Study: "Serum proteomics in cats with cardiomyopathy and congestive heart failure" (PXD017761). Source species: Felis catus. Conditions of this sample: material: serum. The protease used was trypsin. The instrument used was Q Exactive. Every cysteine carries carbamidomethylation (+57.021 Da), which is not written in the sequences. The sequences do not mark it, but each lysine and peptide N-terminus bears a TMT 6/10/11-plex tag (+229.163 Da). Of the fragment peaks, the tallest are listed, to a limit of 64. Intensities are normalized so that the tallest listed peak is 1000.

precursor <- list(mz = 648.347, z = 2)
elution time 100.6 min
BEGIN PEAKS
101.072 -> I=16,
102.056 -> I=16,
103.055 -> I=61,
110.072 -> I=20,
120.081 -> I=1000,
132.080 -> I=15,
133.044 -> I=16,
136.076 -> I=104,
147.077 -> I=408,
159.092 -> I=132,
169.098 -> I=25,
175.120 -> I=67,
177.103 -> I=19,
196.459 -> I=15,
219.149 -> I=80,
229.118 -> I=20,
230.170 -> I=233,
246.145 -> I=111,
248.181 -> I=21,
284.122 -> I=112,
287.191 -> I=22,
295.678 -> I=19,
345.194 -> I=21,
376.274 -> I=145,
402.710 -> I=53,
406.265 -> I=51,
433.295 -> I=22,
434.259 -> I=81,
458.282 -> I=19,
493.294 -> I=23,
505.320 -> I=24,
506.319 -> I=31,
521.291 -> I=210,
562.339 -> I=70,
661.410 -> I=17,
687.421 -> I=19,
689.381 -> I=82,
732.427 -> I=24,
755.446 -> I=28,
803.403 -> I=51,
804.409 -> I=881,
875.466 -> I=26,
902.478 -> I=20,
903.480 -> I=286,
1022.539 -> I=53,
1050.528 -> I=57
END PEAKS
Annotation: {"immonium Q": 101.072, "immonium F": 120.081, "y1+": 147.077, "internal PA": 169.098, "y2-NH3+": 229.118, "tag ion": 230.170, "y2+": 246.145, "internal PAD": 284.122, "b1+": 287.191, "a2+": 406.265, "b2+": 434.259, "a3+": 493.294, "b3+": 521.291, "b5+": 689.381, "b6+": 804.409, "b7+": 903.480}
Best hit: GFSPADVFVQ [confident]
Calculated monoisotopic mass: 1294.6760 Da
Explained intensity: 74%
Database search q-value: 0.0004
Protein: Ig-like domain-containing protein (A0ABI7X151)
Neutral mass: 1294.679 Da